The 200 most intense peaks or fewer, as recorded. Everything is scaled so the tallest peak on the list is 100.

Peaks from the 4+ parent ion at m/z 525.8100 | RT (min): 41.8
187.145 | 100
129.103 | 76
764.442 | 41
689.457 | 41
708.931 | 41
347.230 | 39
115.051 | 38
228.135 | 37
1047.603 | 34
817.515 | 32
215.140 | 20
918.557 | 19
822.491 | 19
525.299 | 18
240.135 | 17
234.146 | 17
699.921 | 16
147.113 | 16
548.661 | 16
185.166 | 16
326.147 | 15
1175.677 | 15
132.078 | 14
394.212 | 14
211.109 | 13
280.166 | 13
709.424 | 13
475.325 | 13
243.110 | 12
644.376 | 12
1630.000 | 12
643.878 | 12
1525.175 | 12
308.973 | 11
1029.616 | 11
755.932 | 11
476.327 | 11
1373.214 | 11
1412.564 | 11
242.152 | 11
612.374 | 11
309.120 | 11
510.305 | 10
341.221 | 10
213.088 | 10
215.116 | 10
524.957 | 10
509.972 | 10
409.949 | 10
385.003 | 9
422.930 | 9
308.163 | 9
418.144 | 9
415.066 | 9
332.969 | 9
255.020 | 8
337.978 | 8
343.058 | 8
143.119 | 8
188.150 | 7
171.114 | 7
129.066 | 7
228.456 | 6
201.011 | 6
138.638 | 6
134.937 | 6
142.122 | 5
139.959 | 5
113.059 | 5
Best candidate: GGQTIVQLQKETGATIKLSK
Probability: 99%
Mods: none
Formula: C91H162N26O30
Monoisotopic mass: 2099.1950 Da
Matched peaks: 115.051 b2; 129.066 int. GA; 129.103 y1-H2O; 147.113 y1; 187.145 int. TI-CO; 188.150 int. TI-CO isotope; 215.116 a3; 215.140 int. TI; 228.135 int. VQ; 234.146 y2; 242.152 int. QL; 243.110 b3; 326.147 b4-H2O; 341.221 int. IVQ; 347.230 y3; 475.325 y4; 548.661 y15^3+; 689.457 y6; 699.921 y13-H2O^2+; 708.931 y13^2+; 764.442 y14-NH3^2+; 817.515 y8; 822.491 y15^2+; 918.557 y9; 1047.603 y10

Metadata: Sample origin: Homo sapiens. Cleavage enzyme: trypsin. Method used for fragmentation: HCD.